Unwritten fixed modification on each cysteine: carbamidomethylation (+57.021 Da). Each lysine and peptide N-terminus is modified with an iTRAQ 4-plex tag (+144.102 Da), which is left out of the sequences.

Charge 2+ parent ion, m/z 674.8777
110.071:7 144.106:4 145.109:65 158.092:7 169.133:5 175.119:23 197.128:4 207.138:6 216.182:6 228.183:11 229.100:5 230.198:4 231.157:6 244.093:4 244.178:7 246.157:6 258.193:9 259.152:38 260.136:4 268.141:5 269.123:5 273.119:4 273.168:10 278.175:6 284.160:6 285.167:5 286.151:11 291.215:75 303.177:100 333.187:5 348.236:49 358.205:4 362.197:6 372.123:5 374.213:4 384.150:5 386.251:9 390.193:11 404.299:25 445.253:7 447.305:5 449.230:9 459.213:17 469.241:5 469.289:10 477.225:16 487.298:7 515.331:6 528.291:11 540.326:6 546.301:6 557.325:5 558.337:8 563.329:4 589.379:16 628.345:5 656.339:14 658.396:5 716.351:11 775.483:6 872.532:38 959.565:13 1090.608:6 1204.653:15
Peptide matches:
* NMSPVSGQLK (confidence 0.99)
Molecular formula: C52[13C]6H101N15[15N]2O17S; Calculated monoisotopic mass: 1347.7424 Da; Share of listed intensity explained: 45%; Organism: Mus musculus; Neutral mass: 1347.741 Da; Order not shown by the fragments: V5-S6, G7-Q8
Assignments:
whole tag: 145.109
a1: 231.157
b1: 259.152
int(SGQ): 273.119
int(SPV): 284.160
y1: 291.215
a2: 362.197
b2: 390.193
y2: 404.299
a3: 449.230
b3-H2O: 459.213
int(PVSGQ): 469.241
b3: 477.225
y3-NH3: 515.331
y4: 589.379
y5-H2O: 658.396
y6: 775.483
y7: 872.532
y8: 959.565
y9: 1090.608

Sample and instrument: Sample source (organism): Mus musculus. Experimental condition: material: sperm; itraq mix: Cmtm4 knockout and wild type. Protease: trypsin. Spectra from Q Exactive.